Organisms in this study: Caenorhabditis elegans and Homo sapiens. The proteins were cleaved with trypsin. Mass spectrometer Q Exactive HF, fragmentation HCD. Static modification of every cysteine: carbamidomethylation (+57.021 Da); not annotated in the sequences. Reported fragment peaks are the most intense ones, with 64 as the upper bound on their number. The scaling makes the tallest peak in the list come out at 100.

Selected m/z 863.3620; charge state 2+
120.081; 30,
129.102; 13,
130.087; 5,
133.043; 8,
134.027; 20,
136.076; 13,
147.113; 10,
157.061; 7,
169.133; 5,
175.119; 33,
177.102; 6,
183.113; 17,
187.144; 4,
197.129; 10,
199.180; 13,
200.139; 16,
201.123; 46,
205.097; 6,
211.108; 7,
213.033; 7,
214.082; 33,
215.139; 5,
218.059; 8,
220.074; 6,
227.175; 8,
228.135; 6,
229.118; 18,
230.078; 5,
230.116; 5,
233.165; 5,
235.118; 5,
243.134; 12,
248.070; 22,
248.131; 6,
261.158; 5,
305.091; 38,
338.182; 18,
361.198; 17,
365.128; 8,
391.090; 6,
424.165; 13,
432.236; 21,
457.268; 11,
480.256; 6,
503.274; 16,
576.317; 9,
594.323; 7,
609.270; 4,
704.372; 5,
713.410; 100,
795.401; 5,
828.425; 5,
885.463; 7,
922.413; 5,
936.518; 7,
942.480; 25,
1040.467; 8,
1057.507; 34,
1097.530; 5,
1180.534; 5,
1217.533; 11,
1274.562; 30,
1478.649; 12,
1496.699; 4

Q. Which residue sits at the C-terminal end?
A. Arginine, written R.

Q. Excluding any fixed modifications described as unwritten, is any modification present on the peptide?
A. Yes, the following: deamidation on N7.

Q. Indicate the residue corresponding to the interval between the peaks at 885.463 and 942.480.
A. The match is glycine (G): gap 57.017, residue mass 57.021.

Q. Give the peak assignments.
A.
175.12  y1+ +R
361.20  y2+ +W
432.24  y3+ +A
503.27  y4+ +A
713.41  y6+ +PL
885.46  y8+ +GD
942.48  y9+ +G
1057.51  y10+ +N[Deamidated]
1217.53  y11+ +C
609.27  y11++
1274.56  y12+ +G
1478.65  y14+ +GF
248.07  b2+ +SC
305.09  b3+ +G
220.07  a2+
177.10  internal GF-CO
205.10  internal GF
218.06  internal CG
230.08  internal N[Deamidated]GG
365.13  internal CGF
120.08  imm(F)
133.04  imm(C(cam))

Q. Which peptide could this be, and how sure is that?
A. SCGFGCN[Deamidated]GGDPLAAWR
Confidence: 99%

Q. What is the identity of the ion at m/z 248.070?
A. Identity of m/z 248.070: b2+ - the first 2 residues (SC), charge 1+.

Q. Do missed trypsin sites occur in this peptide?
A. Missed sites: 0.